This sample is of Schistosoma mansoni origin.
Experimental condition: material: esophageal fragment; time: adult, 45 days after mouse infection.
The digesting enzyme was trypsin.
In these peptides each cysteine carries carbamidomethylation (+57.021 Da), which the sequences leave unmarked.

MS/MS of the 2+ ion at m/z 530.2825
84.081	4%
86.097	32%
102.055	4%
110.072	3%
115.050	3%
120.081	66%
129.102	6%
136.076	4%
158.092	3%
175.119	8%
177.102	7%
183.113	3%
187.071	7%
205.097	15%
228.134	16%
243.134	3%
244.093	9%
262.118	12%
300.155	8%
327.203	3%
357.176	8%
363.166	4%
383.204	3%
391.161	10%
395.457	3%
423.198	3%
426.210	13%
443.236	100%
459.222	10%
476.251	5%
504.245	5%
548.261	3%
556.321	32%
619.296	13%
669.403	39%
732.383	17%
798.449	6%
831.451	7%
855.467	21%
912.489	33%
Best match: FGGELIPNGR [0.99]
Modified residues: none; Theoretical neutral mass: 1058.5509 Da; Intensity explained: 82%; Backbone bonds with an ion: 7 of 9; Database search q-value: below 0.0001; Observed mass: 1058.550 Da
Peak identities: Imm-L/I = 86.10; Imm-E = 102.06; internal-GG = 115.05; Imm-F = 120.08; y1-NH3 = 158.09; y1 = 175.12; a2 = 177.10; internal-GE = 187.07; b2 = 205.10; internal-EL = 243.13; internal-GGE = 244.09; b3 = 262.12; internal-GEL = 300.16; internal-GGEL = 357.18; a4 = 363.17; b4 = 391.16; y4-NH3 = 426.21; y4 = 443.24; a5 = 476.25; b5 = 504.25; y5 = 556.32; y6 = 669.40; y7 = 798.45; y8 = 855.47; y9 = 912.49
Likely also present: LNVLANVCR [z=2] - b2 = 228.13; b3 = 327.20; y4 = 548.26; y5 = 619.30; y6 = 732.38; y7 = 831.45